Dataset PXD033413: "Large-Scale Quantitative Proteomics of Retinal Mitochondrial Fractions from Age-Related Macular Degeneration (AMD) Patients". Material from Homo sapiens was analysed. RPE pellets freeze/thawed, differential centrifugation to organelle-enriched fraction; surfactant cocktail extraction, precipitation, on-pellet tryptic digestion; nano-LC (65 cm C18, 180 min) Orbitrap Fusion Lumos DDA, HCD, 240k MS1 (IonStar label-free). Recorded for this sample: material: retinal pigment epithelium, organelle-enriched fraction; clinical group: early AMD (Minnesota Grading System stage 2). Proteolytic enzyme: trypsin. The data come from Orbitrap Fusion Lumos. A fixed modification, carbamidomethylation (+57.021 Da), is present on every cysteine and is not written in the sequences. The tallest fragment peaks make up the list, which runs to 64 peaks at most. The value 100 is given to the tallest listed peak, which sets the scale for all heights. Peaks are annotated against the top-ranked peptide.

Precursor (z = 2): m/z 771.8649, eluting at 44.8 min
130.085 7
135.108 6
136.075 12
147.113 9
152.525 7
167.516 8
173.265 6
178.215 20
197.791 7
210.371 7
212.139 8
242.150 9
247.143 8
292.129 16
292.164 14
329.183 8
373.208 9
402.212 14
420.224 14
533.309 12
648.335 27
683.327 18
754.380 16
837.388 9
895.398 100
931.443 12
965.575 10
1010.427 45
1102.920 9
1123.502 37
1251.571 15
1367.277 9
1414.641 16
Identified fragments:
y1 +K	147.113
y6	683.327
y8 +PD	895.398
y9 +D	1010.427
y10 +I	1123.502
y11 +Q	1251.571
y12 +Y	1414.641
b2 +KY	292.164
b3 +Q	420.224
b4 +I	533.309
b5 +D	648.335
b8 +PDA	931.443
y1-NH3	130.085
b3-H2O	402.212
internal QI	242.150
internal YQ	292.129
imm(Y)	136.075
Matches:
  KYQIDPDACFSAK (very high, 99%)
Calculated monoisotopic mass: 1541.7184 Da
Precursor mass error: -2.1 ppm
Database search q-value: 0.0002
Protein: Non-selective voltage-gated ion channel VDAC1 (VDAC1, P21796)
Protein positions: 224-236
Taxon: Homo sapiens
Precursor neutral mass: 1541.715 Da